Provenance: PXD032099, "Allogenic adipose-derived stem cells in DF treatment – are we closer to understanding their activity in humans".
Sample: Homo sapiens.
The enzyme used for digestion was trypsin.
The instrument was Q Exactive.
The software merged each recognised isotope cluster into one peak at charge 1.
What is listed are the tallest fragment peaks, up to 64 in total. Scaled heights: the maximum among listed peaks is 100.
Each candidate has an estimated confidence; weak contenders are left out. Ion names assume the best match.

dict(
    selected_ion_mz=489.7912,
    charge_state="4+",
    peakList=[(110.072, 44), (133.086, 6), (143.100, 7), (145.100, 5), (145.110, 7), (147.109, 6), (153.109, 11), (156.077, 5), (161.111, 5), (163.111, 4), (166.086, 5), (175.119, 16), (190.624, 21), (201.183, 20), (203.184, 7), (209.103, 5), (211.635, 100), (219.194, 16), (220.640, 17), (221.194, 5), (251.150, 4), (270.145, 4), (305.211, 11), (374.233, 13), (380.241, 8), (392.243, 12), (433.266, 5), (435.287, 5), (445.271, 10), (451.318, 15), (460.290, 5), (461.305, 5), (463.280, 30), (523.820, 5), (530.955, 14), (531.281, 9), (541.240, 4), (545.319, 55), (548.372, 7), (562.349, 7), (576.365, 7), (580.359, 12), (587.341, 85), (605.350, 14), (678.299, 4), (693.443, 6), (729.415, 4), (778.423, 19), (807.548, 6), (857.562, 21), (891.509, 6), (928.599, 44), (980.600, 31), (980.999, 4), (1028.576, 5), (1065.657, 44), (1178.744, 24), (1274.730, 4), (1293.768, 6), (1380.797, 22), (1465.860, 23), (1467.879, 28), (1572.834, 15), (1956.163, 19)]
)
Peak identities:
| m/z | ion |
|---|---|
| 175.119 | y(1)+ |
| 857.562 | y(4)+ |
| 928.599 | y(5)+ |
| 1065.657 | y(6)+ |
| 1178.744 | y(7)+ |
| 1293.768 | y(8)+ |
| 1380.797 | y(9)+ |
| 392.243 | b(1)+ |
| 463.280 | b(2)+ |
| 576.365 | b(3)+ |
| 778.423 | b(5)+ |
| 891.509 | b(6)+ |
| 1028.576 | b(7)+ |
| 445.271 | b(2)-H2O+ |
| 435.287 | a(2)+ |
| 548.372 | a(3)+ |
| 1956.163 | parent+ |
| 110.072 | immonium H |
| 305.211 | cleaved tag |
Sequence: (itraq8)-SALSDLHAHK(itraq8)LR
Confidence: 0.99
Modifications: an iTRAQ 8-plex tag on the N-terminus and an iTRAQ 8-plex tag on K10
Elemental formula: C72[13C]14H146N26[15N]2O23
Precursor mass error: -8.6 ppm
Share of listed intensity explained: 36%
Bonds covered: 9 of 11
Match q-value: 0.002
Protein's organism: Homo sapiens
Precursor neutral mass: 1955.136 Da
Order taken from the database: H9-L11